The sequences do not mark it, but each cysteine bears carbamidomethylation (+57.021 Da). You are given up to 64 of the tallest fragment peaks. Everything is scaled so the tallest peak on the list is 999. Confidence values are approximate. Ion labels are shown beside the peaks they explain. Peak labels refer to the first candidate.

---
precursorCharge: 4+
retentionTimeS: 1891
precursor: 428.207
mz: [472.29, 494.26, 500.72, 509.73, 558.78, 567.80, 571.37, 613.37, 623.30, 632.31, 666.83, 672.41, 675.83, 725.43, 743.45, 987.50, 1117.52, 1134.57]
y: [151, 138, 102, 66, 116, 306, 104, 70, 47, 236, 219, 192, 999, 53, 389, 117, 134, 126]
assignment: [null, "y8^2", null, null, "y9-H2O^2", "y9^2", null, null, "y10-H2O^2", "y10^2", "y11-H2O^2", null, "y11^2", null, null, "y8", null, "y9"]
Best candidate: LDMSEFMERHTVSK, strong, 90%
Chemical formula: C72H116N20O24S2; Theoretical neutral mass: 1708.7913 Da; Explained intensity: 65%; Backbone bonds with an ion: 4 of 13; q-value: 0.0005; Precursor neutral mass: 1708.799 Da; Order not shown by the fragments: L1-M3, M7-K14

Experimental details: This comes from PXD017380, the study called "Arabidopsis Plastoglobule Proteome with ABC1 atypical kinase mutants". Species sampled: Arabidopsis thaliana. Recorded for this sample: strain: Col-0; time: 2.5 weeks growth; medium: soil, 16 hour photoperiod. Enzyme used for proteolysis: trypsin. The peptides were measured on Q Exactive.